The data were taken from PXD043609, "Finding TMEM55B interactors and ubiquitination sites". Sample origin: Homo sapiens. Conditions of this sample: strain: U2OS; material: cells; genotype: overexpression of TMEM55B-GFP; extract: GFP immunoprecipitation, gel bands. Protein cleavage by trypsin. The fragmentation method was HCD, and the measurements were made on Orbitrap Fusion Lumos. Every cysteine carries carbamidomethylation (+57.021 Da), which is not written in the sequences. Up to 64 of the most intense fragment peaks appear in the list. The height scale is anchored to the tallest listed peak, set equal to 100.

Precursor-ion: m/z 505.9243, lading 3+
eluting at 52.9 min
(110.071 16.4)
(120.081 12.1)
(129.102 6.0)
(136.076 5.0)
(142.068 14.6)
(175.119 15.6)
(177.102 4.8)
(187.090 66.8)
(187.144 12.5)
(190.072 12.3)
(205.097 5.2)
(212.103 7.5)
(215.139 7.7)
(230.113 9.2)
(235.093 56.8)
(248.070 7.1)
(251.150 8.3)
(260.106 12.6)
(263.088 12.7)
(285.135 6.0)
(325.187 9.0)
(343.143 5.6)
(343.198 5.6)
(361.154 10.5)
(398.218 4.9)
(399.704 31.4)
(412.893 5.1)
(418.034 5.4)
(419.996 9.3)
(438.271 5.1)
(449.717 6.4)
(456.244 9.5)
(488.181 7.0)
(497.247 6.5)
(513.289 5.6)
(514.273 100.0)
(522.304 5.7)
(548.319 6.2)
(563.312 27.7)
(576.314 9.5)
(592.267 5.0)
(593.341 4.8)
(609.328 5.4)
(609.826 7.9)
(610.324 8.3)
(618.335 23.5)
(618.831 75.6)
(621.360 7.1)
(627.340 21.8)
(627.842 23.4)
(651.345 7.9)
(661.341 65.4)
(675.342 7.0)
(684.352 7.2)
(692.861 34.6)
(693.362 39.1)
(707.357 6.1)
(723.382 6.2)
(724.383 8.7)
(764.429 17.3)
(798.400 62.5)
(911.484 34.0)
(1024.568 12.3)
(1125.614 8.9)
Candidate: MMQTILHFPQNR, 0.99
Chemical formula: C66H106N20O17S2; Calculated mass: 1514.7486 Da; Mass error: +1.6 ppm; Explained intensity: 74%; Bonds covered: 9 of 11; Observed mass: 1514.751 Da
Peak assignments: 514.273 [y4], 618.831 [y10-17(2+)], 661.341 [y5], 798.400 [y6], 235.093 [a2], 693.362 [y11(2+) 13C], 692.861 [y11(2+)], 911.484 [y7], 399.704 [y6(2+)], 563.312 [y9(2+)], 618.335 [y10-18(2+)], 627.842 [y10(2+) 13C], 627.340 [y10(2+)], 110.071 [imm. H], 175.119 [y1], 263.088 [b2], 260.106 [internal MQ], 187.144 [internal TI-28], 1024.568 [y8], 120.081 [imm. F], 361.154 [internal MQT], 456.244 [y7(2+)], 230.113 [internal QT], 325.187 [internal QTI-18], 1125.614 [y9], 251.150 [internal LH], 215.139 [internal TI], 212.103 [internal QT-18], 684.352 [y11-17(2+)], 497.247 [y4-17], 285.135 [internal HF], 343.198 [internal QTI], 343.143 [internal MQT-18], 398.218 [internal LHF]